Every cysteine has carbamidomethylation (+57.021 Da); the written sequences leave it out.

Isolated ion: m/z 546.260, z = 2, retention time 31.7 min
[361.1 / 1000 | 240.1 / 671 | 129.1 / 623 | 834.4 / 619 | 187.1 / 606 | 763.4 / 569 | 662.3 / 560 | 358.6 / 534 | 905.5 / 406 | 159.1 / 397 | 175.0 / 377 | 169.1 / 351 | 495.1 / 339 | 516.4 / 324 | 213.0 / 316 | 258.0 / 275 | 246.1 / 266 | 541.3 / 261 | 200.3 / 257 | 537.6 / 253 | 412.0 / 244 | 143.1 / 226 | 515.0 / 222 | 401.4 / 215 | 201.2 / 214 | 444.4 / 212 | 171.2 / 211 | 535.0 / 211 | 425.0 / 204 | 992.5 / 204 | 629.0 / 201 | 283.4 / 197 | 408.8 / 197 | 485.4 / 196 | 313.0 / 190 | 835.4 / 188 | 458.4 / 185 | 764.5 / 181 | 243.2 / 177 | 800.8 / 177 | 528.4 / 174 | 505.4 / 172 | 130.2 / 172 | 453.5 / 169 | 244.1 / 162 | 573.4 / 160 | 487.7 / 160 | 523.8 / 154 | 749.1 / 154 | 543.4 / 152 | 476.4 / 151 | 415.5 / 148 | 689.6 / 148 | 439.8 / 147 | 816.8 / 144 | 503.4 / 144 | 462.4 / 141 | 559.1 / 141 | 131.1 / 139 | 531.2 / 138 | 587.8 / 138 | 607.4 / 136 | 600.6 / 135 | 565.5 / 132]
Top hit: VSAATDADWR
Reliability: 0.99
Competing matches: n/a
Chemical formula: C46H70N14O17
Theoretical neutral mass: 1090.5043 Da
Matched intensity: 39%
Backbone bonds with an ion: 8 of 9
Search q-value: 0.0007
Species: Methylorubrum extorquens
Precursor neutral mass: 1090.505 Da
Ion assignments:
169.1  b2-H2O
175.0  y1
187.1  b2
240.1  b3-H2O
258.0  b3
361.1  y2
453.5  y8(2+)
476.4  y3
537.6  p-H2O(2+)
662.3  y5
763.4  y6
764.5  y6 iso1
834.4  y7
835.4  y7 iso1
905.5  y8
992.5  y9

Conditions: Sampled organism(s): Methylorubrum extorquens PA1. Experimental condition: strain: PA1; material: bacterial cells. The protein sample was treated with trypsin for digestion. Mass spectrometer Orbitrap Fusion, fragmentation HCD. Low-resolution MS/MS; allow 0.5 m/z on fragment masses.